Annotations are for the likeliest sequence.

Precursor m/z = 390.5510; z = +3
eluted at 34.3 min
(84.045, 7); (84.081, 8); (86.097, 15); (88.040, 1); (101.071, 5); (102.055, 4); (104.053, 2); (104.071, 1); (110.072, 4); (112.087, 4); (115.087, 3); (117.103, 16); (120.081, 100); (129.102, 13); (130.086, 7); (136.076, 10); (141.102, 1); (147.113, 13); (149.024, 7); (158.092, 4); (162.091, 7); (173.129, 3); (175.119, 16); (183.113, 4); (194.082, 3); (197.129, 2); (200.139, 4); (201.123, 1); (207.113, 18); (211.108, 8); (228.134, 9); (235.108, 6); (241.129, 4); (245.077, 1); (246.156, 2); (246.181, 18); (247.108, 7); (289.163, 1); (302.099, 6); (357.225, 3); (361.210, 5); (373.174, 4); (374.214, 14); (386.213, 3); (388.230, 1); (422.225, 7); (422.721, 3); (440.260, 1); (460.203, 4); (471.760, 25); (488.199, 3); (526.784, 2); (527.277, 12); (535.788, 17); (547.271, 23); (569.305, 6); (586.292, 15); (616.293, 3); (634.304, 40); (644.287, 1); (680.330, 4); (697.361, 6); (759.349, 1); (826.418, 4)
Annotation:
y1 +R 175.12
y2 +A 246.16
y3 +Q 374.21
y5 +PD 586.29
y7²⁺ +TR 422.23
y8²⁺ +V 471.76
y9²⁺ +Q 535.79
b2 +VQ 228.13
y1-NH3 158.09
y7-NH3 826.42
y9-H2O²⁺ 526.78
y9-NH3²⁺ 527.28
b2-NH3 211.11
a2 200.14
internal VTR 357.23
immonium Q-NH3 84.05
immonium D 88.04
immonium Q 101.07
immonium R-NH3 112.09
Proposed peptides:
* VQVTRPDQAR (confidence 99%)
Modified residues: none; Molecular formula: C48H84N18O16; Calculated monoisotopic mass: 1168.6313 Da; Precursor error: -0.1 ppm; Intensity explained: 28%; Backbone bonds with an ion: 7 of 9; From protein: Cannabinoid receptor 1 (Cnr1, P47746); Position in protein: 328-337; Protein's organism: Mus musculus; Measured neutral mass: 1168.631 Da; Order not shown by the fragments: T4-R5, P6-D7

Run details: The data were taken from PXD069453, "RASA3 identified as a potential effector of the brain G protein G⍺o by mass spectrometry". Material from Mus musculus was analysed. Proteins were cut into peptides with trypsin. The experiment used Q Exactive Plus as its mass spectrometer.